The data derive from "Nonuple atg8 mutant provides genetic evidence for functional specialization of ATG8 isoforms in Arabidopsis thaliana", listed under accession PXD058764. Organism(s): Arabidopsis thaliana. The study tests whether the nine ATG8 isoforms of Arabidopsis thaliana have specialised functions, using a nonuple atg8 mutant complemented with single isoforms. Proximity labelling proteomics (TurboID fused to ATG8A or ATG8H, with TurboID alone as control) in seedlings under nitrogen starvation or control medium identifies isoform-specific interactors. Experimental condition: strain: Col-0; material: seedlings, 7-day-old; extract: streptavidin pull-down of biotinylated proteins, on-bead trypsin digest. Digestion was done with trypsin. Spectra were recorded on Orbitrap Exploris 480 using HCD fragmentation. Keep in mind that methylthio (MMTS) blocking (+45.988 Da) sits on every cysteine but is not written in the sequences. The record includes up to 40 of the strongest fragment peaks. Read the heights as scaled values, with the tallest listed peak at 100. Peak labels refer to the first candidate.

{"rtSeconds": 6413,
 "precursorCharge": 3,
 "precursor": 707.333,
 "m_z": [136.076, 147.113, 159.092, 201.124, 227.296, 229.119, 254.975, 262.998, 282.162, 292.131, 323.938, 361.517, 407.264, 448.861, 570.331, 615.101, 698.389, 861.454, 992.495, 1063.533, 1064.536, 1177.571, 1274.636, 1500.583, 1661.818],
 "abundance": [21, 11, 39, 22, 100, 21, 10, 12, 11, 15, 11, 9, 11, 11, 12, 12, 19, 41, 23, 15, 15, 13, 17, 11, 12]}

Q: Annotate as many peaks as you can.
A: 147.113 [y1], 407.264 [y3], 570.331 [y4], 698.389 [y5], 861.454 [y6], 992.495 [y7], 1063.533 [y8], 1177.571 [y9], 1274.636 [y10], 229.119 [b2], 201.124 [a2], 292.131 [internal YQ], 136.076 [imm(Y)], 159.092 [imm(W)], 1064.536 [y8 M+1]

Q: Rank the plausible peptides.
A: VEWSQDTPNAMYQYFIK (99%)

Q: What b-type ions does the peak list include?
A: b2.